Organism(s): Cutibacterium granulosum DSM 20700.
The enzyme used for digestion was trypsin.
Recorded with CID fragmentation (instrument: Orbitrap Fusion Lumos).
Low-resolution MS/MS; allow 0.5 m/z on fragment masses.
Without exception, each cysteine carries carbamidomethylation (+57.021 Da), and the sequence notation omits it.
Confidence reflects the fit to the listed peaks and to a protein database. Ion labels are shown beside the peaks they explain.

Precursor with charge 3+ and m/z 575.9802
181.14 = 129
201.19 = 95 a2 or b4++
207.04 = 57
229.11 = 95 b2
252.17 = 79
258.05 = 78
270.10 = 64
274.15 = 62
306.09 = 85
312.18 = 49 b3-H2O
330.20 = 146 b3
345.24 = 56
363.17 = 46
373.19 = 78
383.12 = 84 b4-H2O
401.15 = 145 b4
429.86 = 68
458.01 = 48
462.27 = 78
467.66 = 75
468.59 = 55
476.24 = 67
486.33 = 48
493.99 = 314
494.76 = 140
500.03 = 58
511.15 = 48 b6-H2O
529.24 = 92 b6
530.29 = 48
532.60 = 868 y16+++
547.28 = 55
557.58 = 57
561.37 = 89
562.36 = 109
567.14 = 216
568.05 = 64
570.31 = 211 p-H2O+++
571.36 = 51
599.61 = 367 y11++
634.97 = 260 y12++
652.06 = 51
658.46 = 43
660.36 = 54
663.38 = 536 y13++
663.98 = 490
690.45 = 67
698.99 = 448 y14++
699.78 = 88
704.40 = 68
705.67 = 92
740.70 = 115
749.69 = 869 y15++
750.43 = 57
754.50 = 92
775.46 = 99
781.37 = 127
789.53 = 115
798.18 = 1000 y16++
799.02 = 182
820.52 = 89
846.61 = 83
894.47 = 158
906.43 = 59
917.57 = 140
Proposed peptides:
  MPTAGAGGLIAFNRPPR, probability 0.90
Formula: C76H124N24O20S
Theoretical neutral mass: 1724.9144 Da
Precursor error: +2.5 ppm
Share of listed intensity explained: 53%
Bond coverage: 6 of 16
Measured neutral mass: 1724.919 Da